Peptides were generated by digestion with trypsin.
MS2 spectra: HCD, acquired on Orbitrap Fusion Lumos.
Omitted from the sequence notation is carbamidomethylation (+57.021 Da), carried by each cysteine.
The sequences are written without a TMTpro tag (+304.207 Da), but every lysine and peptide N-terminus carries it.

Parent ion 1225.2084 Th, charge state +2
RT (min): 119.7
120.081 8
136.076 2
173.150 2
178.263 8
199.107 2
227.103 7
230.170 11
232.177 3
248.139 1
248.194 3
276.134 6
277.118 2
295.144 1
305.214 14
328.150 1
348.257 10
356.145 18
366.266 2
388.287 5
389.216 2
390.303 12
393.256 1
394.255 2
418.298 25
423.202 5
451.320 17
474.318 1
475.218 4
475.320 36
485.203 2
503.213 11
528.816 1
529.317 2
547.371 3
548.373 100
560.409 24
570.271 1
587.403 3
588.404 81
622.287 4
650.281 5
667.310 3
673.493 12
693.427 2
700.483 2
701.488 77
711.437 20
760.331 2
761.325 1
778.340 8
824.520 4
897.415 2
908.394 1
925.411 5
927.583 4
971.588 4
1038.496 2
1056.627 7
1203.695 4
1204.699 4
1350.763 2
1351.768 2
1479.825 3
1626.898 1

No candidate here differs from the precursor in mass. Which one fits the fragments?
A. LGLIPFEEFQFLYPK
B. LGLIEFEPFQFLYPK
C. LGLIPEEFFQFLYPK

Final answer: C, LGLIPEEFFQFLYPK. The b and y ions that match come to 11 for A, 11 for B and 13 for C.

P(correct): 99%
Labelled peaks: 451.320 y1, 548.373 y2, 711.437 y3, 824.520 y4, 971.588 y5, 418.298 b1, 475.320 b2, 588.404 b3, 701.488 b4, 927.583 b6, 1056.627 b7, 1203.695 b8, 1350.763 b9, 693.427 y3-H2O, 390.303 a1, 560.409 a3, 673.493 a4, 199.107 int(PE-CO), 227.103 int(PE), 248.139 int(FQ-CO), 276.134 int(FQ), 277.118 int(EF), 295.144 int(FF), 356.145 int(PEE), 389.216 int(QFL), 423.202 int(FFQ), 503.213 int(PEEF), 570.271 int(FFQF), 650.281 int(PEEFF), 778.340 int(PEEFFQ), 120.081 imm F, 136.076 imm Y, 305.214 intact tag, 1204.699 b8 isotope, 1351.768 b9 isotope